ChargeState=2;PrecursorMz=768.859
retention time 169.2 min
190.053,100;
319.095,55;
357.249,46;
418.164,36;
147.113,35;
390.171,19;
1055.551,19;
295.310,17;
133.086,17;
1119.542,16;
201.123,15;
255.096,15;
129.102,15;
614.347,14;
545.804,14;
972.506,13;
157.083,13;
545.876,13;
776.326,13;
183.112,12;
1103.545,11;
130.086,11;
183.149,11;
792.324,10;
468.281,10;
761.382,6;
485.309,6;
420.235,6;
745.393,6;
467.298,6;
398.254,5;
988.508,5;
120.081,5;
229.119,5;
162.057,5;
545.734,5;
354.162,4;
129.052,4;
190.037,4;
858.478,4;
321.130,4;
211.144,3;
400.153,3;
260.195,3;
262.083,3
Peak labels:
147.113: y1
260.195: y2
357.249: y3
485.309: y4
614.347: y5
745.393: y6
858.478: y7
972.506: y8
1119.542: y9
190.053: b1
319.095: b2
418.164: b3
792.324: b6
129.102: y1-H2O
130.086: y1-NH3
467.298: y4-H2O
468.281: y4-NH3
1055.551: y9-CH4SO
255.096: b2-CH4SO
400.153: b3-H2O
162.057: a1
390.171: a3
183.149: int(PI-CO)
201.123: int(EV-CO)
211.144: int(PI)
229.119: int(EV)
262.083: int(M[+15.9949]N)
Best hit: [+42.0106]-M[+15.9949]EVM[+15.9949]NLMEQPIK, 95%
PTMs: acetylation on the N-terminus, oxidation on M1 and oxidation on M4 | Formula: C64H109N15O22S3 | Calculated monoisotopic mass: 1535.7034 Da | Explained intensity: 75% | Stretches of unproven order: none

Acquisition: The enzyme used for digestion was trypsin. Note that the data were acquired on Q Exactive with HCD fragmentation.